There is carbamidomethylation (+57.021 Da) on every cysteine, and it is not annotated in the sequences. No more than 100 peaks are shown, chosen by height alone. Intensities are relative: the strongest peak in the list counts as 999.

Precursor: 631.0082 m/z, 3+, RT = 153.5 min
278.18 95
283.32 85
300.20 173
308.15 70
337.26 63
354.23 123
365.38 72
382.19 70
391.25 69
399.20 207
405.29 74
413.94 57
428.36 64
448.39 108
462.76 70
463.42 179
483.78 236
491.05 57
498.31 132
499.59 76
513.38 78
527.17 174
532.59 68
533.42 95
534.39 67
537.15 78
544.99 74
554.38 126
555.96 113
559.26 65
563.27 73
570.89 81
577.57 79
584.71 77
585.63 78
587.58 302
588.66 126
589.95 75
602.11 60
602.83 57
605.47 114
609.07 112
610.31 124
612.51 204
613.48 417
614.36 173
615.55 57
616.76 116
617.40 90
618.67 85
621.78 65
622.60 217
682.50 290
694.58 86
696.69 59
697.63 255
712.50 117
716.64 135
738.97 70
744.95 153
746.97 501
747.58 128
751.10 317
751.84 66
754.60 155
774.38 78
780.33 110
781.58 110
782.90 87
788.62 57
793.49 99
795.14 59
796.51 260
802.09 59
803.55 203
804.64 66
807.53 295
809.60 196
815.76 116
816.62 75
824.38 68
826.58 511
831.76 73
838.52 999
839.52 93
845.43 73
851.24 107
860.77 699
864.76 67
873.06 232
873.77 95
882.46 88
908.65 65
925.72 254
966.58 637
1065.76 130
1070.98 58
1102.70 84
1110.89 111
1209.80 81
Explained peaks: y2 +MK 278.18, y4 +YL 554.38, y5 +Q 682.50, y6 +V 781.58, y7 +G 838.52, y8 +Q 966.58, y8++ 483.78, y9 +V 1065.76, y9++ 533.42, y10++ +L 589.95, y12++ +SQ 697.63, y13++ +V 746.97, y14++ +V 796.51, y15++ +Q 860.77, b2 +[+43.0058]-QQ 300.20, b3 +V 399.20, b4 +V 498.31, b7 +SQL 826.58, b8 +V 925.72, b8++ 463.42, b10++ +QG 555.96, b11 +V 1209.80, b11++ 605.47, b13++ +QY 751.10, b14++ +L 807.53, b15++ +M 873.06, y7 M+1 839.52
Candidate: [+43.0058]-QQVVSQLVQGVQYLMK [75%]
Observed mass: 1890.003 Da

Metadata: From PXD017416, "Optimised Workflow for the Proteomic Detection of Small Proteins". The sample originates from Bacillus subtilis subsp. subtilis str. 168. Conditions of this sample: strain: 168 trp+; material: cells; extract: Lys-C digest; method: LTQ Orbitrap Elite, CID. For these spectra the fragmentation method was CID. MS2 resolution: low (0.5 m/z tolerance).